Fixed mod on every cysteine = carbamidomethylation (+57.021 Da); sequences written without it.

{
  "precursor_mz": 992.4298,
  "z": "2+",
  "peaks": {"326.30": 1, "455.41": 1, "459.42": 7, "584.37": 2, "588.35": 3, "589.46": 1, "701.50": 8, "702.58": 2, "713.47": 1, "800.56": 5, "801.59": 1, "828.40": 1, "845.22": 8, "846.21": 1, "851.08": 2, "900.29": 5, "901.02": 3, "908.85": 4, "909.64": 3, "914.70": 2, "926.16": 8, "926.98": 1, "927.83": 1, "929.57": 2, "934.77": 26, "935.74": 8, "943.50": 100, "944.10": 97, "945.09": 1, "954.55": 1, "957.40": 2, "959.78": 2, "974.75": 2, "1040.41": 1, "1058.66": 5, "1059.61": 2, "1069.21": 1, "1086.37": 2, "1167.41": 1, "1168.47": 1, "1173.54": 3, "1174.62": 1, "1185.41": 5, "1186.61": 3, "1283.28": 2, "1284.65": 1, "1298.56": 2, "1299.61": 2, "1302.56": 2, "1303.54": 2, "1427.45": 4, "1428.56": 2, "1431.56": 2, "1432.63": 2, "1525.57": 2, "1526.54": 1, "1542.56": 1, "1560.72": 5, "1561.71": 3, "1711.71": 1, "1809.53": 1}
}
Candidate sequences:
1) S[+79.9663]QKEEEDEEVLEGNIR, high, 99%
Modified residues: phosphorylation on S1; Formula: C77H127N22O37P; Explained intensity: 51%; Cleavages seen: 11 of 15; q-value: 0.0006; Precursor neutral mass: 1982.845 Da; Stretches of unproven order: G13-R16
Matched peaks: 459.42 (y4); 588.35 (y5 +E); 701.50 (y6 +L); 800.56 (y7 +V); 929.57 (y8 +E); 1058.66 (y9 +E); 1173.54 (y10 +D); 1302.56 (y11 +E); 1560.72 (y13 +EE); 845.22 (y14++ +K); 908.85 (y15++ +Q); 926.16 (b7); 326.30 (b3-H3PO4); 455.41 (b4-H3PO4); 584.37 (b5-H3PO4); 713.47 (b6-H3PO4); 828.40 (b7-H3PO4); 957.40 (b8-H3PO4); 1185.41 (b10-H3PO4); 1298.56 (b11-H3PO4); 943.50 (parent-H3PO4++); 589.46 (y5 M+1); 702.58 (y6 M+1); 801.59 (y7 M+1); 926.98 (b7 M+1); 1059.61 (y9 M+1); 1174.62 (y10 M+1); 1186.61 (b10-H3PO4 M+1); 1299.61 (b11-H3PO4 M+1); 1561.71 (y13 M+1)

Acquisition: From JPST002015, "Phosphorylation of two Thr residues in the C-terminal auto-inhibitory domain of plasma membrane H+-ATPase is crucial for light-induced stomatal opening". This sample is of Arabidopsis thaliana origin. Experimental condition: material: guard cell protoplasts; extract: phosphopeptides (HAMMOC enrichment). Digestion: trypsin. The instrument used was LTQ Orbitrap. Fragments were measured at unit resolution, so match them within 0.5 m/z.